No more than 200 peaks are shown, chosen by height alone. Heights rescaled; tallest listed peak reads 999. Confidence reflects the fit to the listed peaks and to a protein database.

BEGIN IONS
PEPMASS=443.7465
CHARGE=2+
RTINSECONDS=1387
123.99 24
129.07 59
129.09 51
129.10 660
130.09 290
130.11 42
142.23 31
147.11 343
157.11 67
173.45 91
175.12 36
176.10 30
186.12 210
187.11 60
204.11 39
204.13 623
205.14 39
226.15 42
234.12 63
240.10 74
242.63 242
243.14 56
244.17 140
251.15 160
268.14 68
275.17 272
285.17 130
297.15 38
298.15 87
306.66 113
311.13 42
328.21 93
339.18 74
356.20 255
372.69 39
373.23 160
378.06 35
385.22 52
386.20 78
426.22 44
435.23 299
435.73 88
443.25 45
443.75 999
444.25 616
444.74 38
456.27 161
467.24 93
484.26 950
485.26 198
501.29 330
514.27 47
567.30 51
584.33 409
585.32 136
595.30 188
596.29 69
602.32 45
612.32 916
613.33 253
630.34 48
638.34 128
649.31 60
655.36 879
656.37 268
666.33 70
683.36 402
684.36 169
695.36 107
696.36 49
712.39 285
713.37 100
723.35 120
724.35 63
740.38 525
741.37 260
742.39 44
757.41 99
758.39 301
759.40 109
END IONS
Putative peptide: RQAQQAGK 99%
Modifications: none | Formula: C35H63N15O12 | Share of listed intensity explained: 78% | Species: Homo sapiens | Precursor neutral mass: 885.478 Da
Fragment ions: internal AG = 129.07, y1-H2O = 129.10, y1-NH3 = 130.09, y1-H2O+i = 130.11, y1 = 147.11, y2-H2O = 186.12, y2-NH3 = 187.11, y2 = 204.13, y2+i = 205.14, b4-NH3²⁺ = 234.12, b4²⁺ = 242.63, b4²⁺+i = 243.14, b2-NH3 = 268.14, y3 = 275.17, b2 = 285.17, b5-NH3²⁺ = 298.15, b5²⁺ = 306.66, a3 = 328.21, b3-NH3 = 339.18, b3 = 356.20, y4-H2O = 385.22, y4-NH3 = 386.20, prec-NH3²⁺ = 435.23, prec²⁺ = 443.75, prec²⁺+i = 444.25, a4 = 456.27, b4-NH3 = 467.24, b4 = 484.26, b4+i = 485.26, a5 = 584.33, b5-NH3 = 595.30, y6 = 602.32, b5 = 612.32, b5+i = 613.33, a6 = 655.36, a6+i = 656.37, b6-NH3 = 666.33, b6 = 683.36, b6+i = 684.36, a7 = 712.39, b7-NH3 = 723.35, b7 = 740.38

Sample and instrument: The biological source of the sample is Homo sapiens. The study asks how the antiviral protein viperin affects cholesterol biosynthesis and which proteins it binds. FLAG-tagged viperin or empty vector was expressed in HEK293T cells, and anti-FLAG immunoprecipitates were analysed by label-free proteomics in triplicate to define the viperin interactome. Conditions of this sample: strain: HEK293T; material: cells; genotype: 3x-FLAG empty vector; treatment: anti-FLAG pull-down; extract: anti-FLAG immunoprecipitation. The proteins underwent trypsin digestion. MS/MS on Orbitrap Fusion, fragmentation by HCD.